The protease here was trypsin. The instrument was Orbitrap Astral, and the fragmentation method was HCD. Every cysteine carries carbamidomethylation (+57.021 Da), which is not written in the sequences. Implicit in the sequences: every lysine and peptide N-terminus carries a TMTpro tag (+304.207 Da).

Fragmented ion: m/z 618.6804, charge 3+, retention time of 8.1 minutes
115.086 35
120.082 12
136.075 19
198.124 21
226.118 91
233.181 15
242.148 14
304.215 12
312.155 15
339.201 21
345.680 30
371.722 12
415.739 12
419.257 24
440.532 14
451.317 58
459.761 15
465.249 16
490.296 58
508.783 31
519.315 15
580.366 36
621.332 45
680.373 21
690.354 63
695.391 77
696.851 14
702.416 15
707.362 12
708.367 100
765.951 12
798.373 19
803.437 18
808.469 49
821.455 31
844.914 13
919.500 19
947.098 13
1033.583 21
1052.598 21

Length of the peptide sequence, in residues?
11 residues long.

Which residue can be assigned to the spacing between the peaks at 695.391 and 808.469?
They sit 113.078 apart, and that matches leucine or isoleucine (L/I) (residue mass 113.084).

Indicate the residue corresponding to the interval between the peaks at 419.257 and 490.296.
Measured gap 71.039 versus residue mass 71.037: a match to alanine (A).

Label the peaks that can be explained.
451.317 [y1 +K], 580.366 [y2 +E], 695.391 [y3 +N(+0.98)], 808.469 [y4 +L], 1033.583 [y6 +PQ], 419.257 [b1 +N], 490.296 [b2 +A], 621.332 [b3 +M], 708.367 [b4 +S], 821.455 [b5 +L], 919.500 [y5-NH3], 459.761 [y5-H2O++], 508.783 [y6-NH3++], 690.354 [b4-H2O], 803.437 [b5-H2O], 680.373 [a4], 198.124 [int PQ-CO], 226.118 [int PQ], 242.148 [int QL], 339.201 [int LPQ]

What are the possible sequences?
NAMSLPQLN(+0.98)EK, probability 99%

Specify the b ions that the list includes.
b1, b2, b3, b4 and b5.

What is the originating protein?
Cdc42 effector protein 4 (CDC42EP4, Q9H3Q1), residues 115 to 125.

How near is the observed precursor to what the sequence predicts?
Error in ppm: -1.1 (calculated m/z 618.6811).

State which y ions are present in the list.
y1, y2, y3, y4 and y6.